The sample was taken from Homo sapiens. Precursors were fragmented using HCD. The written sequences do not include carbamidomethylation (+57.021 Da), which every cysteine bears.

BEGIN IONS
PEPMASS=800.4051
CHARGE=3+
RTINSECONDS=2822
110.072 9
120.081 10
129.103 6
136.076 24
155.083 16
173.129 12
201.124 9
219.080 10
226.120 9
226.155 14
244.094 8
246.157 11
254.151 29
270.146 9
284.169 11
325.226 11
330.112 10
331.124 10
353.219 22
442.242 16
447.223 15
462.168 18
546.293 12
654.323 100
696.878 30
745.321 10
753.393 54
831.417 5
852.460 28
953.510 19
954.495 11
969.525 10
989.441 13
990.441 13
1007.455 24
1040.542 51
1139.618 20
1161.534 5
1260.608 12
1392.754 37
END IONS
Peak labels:
  654.323 y6
  753.393 y7
  1040.542 y10
  1392.754 y14
  696.878 y14++
  254.151 int VPG
  852.460 y8
  136.076 immonium Y
  1007.455 b9
  353.219 int VPGV
  1139.618 y11
  953.510 y9
  462.168 b4
  155.083 int PG
  442.242 y4
  447.223 int PSVY
  990.441 b9-H2O isotope
  989.441 b9-H2O
  546.293 int PSVYV
  173.129 int TV-CO
  1260.608 b12
  284.169 y2
  331.124 int SEN
  330.112 b3-H2O
  969.525 y19++
  745.321 b7
  219.080 b2
  201.124 int TV
  110.072 immonium H
  244.094 int EN
  129.103 y1-H2O
  1161.534 b11
Match: MSENPSVYVPGVVSTVVPDSAHK
Conf.: 0.99
Intensity explained: 89%; Bond coverage: 13 of 22; Protein: Splicing factor U2AF 65 kDa subunit (U2AF2, P26368); Organism: Homo sapiens; Measured neutral mass: 2398.193 Da